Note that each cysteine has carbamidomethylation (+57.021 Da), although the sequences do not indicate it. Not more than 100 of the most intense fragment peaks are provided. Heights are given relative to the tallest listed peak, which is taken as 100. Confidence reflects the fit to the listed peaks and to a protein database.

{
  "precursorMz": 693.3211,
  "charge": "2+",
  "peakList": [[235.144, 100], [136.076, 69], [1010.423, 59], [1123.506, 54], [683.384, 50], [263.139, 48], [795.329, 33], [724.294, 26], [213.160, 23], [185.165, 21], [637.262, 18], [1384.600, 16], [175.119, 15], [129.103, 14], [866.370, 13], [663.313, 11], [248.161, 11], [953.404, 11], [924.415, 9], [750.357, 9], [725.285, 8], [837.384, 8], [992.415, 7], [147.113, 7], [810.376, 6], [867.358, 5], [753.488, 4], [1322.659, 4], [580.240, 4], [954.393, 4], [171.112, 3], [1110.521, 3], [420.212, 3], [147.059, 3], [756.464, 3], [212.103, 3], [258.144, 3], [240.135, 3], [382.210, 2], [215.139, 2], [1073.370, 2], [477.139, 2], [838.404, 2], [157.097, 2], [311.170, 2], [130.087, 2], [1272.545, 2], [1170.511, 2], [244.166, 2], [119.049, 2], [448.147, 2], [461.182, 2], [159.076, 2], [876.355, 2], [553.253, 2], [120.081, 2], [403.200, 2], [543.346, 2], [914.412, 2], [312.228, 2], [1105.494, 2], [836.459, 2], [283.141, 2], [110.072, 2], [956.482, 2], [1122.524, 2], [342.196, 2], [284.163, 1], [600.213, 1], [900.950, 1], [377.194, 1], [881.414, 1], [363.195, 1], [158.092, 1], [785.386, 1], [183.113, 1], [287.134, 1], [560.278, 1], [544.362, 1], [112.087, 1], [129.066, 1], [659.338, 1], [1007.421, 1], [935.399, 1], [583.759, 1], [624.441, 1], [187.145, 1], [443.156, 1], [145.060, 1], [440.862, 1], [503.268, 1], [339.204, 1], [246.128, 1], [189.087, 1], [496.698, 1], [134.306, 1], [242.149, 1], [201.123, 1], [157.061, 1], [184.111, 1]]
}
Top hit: YVIGSAASGCGDTK, 75%
Annotation: 129.10 = y1-18 | 130.09 = y1-17 | 136.08 = immonium Y | 145.06 = internal-GS | 147.11 = y1 | 159.08 = internal-SA | 171.11 = internal-IG | 185.17 = internal-VI-28 | 213.16 = internal-VI | 235.14 = a2 | 240.14 = internal-IGS-18 | 248.16 = y2 | 258.14 = internal-IGS | 263.14 = b2 | 287.13 = internal-GSAA | 420.21 = y4 | 553.25 = y12-18(2+) | 580.24 = y5 | 637.26 = y6 | 724.29 = y7 | 795.33 = y8 | 866.37 = y9 | 935.40 = y10-18 | 953.40 = y10 | 992.42 = y11-18 | 1010.42 = y11 | 1105.49 = y12-18 | 1123.51 = y12

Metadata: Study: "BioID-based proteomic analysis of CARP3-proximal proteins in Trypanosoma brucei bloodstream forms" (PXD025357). The material is from Trypanosoma brucei. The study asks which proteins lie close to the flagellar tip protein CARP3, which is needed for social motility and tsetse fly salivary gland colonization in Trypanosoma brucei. Experimental condition: material: cells; time: bloodstream form. Proteins were subjected to digestion with trypsin. Run on Q Exactive. Peaks come from MaxQuant's processed lists, in which most multiply charged fragments are given as 1+.